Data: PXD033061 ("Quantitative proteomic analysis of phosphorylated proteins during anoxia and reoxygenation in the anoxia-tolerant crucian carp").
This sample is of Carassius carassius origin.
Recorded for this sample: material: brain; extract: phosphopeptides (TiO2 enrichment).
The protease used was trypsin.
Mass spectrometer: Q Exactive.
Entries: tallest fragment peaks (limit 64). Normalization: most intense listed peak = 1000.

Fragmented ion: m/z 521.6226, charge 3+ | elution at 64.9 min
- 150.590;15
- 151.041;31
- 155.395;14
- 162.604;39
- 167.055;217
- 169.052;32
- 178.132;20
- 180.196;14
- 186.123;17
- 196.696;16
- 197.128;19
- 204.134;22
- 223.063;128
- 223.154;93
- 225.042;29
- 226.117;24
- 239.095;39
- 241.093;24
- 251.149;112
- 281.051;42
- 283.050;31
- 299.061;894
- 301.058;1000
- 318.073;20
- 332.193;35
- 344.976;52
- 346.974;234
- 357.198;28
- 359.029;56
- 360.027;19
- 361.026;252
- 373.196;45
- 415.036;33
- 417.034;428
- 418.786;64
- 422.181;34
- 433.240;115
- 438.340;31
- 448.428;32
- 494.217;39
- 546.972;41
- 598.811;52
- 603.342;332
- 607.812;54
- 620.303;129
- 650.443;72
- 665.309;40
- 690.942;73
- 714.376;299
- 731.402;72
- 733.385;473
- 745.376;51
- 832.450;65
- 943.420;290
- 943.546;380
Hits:
1. KFQTDIVQGLTNAK, 0.90
Modifications: none; Calculated monoisotopic mass: 1561.8464 Da; Intensity explained: 29%; Order not shown by the fragments: K1-D5, G9-L10, N12-K14
Fragment ions: 332.193 [y3] | 433.240 [y4] | 603.342 [y6] | 731.402 [y7] | 943.546 [y9] | 620.303 [b5] | 733.385 [b6] | 832.450 [b7] | 714.376 [y7-NH3] | 357.198 [y7-H2O^2+] | 607.812 [b11-NH3^2+]